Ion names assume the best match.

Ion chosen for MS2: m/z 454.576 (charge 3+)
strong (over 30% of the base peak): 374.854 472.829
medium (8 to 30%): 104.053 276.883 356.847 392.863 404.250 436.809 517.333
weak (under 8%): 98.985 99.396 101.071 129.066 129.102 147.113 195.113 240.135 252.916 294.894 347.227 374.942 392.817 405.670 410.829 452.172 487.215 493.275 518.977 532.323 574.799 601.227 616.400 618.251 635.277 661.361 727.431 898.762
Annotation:
- 147.113: y1
- 347.227: y3
- 404.250: y4
- 517.333: y5
- 616.400: y6
- 487.215: b4
- 618.251: b5
- 129.102: y1-H2O
- 727.431: y7-NH3
- 493.275: y9-H2O^2
- 601.227: b5-NH3
- 101.071: Imm-Q
- 104.053: Imm-M
Assignment: KDDQMQVIGSLK - secure, 99%
Order not fixed by the main ion series: K1-Q4, S10-L11

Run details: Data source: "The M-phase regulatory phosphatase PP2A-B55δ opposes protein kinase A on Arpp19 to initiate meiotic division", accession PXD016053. Source organism: Xenopus laevis. The digestion used trypsin. MS used: Q Exactive Plus.